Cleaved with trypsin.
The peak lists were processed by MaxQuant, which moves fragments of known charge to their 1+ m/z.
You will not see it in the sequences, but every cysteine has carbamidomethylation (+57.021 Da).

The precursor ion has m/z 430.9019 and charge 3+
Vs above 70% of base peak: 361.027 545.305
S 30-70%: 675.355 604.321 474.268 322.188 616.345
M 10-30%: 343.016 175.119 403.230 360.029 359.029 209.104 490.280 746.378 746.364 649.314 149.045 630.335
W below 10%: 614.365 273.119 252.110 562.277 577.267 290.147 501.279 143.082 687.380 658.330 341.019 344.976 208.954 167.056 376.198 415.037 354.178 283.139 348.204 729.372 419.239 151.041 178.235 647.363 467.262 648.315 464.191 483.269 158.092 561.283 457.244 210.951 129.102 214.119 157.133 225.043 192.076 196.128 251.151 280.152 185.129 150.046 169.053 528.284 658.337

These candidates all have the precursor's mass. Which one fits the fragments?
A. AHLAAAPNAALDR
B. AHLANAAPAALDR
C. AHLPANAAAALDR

The answer is C, AHLPANAAAALDR. b and y ion matches: 8 for A, 8 for B and 14 for C.

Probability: 99%
Explained peaks:
y_1: 175.119
y_2: 290.147
y_3: 403.230
y_4: 474.268
y_5: 545.305
y_6: 616.345
y_7: 687.380
b_2: 209.104
b_3: 322.188
b_4: 419.239
b_5: 490.280
b_6: 604.321
b_7: 675.355
b_11(2+): 501.279
y_1-17: 158.092
y_2-17: 273.119
y_4-17: 457.244
y_5-17: 528.284
b_7-17: 658.330
b_8-17: 729.372
a_7: 647.363
AA internal: 143.082
AL-28 internal: 157.133
AL internal: 185.129
AAA internal: 214.119
HL internal: 251.151
PAN internal: 283.139
HLP internal: 348.204
PANA internal: 354.178